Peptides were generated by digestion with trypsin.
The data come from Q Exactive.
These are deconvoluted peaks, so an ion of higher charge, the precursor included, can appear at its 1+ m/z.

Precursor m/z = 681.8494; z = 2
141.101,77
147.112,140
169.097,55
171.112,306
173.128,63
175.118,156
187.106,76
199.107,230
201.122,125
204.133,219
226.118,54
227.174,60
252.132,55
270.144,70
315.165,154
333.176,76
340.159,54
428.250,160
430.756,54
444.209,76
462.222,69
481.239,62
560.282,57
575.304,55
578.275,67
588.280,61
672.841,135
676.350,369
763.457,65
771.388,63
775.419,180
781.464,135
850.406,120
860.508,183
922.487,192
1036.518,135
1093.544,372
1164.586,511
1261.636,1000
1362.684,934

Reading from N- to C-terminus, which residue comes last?
Lysine, written K.

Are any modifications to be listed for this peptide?
No modifications to list.

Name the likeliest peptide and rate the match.
* TPAGNFVTLEEGK (confidence 99%)

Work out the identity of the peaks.
m/z 147.112: y1
m/z 204.133: y2
m/z 333.176: y3
m/z 462.222: y4
m/z 575.304: y5
m/z 676.350: y6
m/z 775.419: y7
m/z 922.487: y8
m/z 1036.518: y9
m/z 1093.544: y10
m/z 1164.586: y11
m/z 1261.636: y12
m/z 199.107: b2
m/z 270.144: b3
m/z 588.280: b6
m/z 187.106: y2-NH3
m/z 315.165: y3-H2O
m/z 444.209: y4-H2O
m/z 252.132: b3-H2O
m/z 171.112: a2
m/z 560.282: a6
m/z 672.841: parent-H2O^2
m/z 1362.684: parent
m/z 141.101: internal PA-CO
m/z 169.097: internal PA
m/z 173.128: internal VT-CO
m/z 201.122: internal VT
m/z 226.118: internal PAG
m/z 340.159: internal PAGN

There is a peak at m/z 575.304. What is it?
The peak at m/z 575.304 is assigned to y5, which represents the last 5 residues (LEEGK), charge 1+.

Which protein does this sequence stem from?
Nicotinamide phosphoribosyltransferase (NAMPT, P43490), residues 435 to 447.